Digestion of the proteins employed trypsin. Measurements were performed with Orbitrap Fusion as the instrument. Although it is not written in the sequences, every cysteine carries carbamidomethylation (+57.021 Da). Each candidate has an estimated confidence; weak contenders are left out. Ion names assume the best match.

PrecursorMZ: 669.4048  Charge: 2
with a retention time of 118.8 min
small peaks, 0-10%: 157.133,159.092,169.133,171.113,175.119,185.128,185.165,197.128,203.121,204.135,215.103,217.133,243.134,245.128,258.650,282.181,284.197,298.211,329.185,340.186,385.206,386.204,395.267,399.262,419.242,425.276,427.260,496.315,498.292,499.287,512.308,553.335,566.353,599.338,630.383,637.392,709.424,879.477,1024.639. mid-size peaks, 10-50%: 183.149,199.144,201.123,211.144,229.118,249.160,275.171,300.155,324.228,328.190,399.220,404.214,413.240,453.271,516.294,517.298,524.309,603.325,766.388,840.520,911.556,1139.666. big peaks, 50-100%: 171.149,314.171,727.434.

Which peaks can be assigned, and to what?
{"y2 +GK": 204.135, "y3 +A": 275.171, "y4 +E": 404.214, "y5 +L": 517.298, "y6 +L": 630.383, "y7 +P": 727.434, "y8 +L": 840.520, "y9 +A": 911.556, "y10 +L": 1024.639, "y11 +D": 1139.666, "b2 +VV": 199.144, "b3 +D": 314.171, "b4 +L": 427.260, "b5 +A": 498.292, "y4-H2O": 386.204, "y5-H2O": 499.287, "y7-H2O": 709.424, "a2": 171.149, "a4": 399.262, "internal-LA-CO": 157.133, "internal-LP-CO": 183.149, "internal-LA": 185.128, "internal-DL-CO": 201.123, "internal-LP": 211.144, "internal-VD": 215.103, "internal-DL": 229.118, "internal-LE": 243.134, "internal-ALP": 282.181, "internal-LAL": 298.211, "internal-DLA": 300.155, "internal-LPL": 324.228, "internal-LALP": 395.267, "internal-DLAL": 413.240, "internal-PLLE": 453.271, "internal-PLLEA": 524.309}

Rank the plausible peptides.
VVDLALPLLEAGK
Match confidence: 99%
Alternative assignments: none

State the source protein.
DNA primase (dnaG, Q5LSL8, Ruegeria pomeroyi), residues 324 to 336.

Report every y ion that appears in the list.
y2, y3, y4, y5, y6, y7, y8, y9, y10 and y11.

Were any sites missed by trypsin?
No, none.

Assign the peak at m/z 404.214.
The identity of the m/z 404.214 peak is y4: the last 4 residues (EAGK), charge 1+.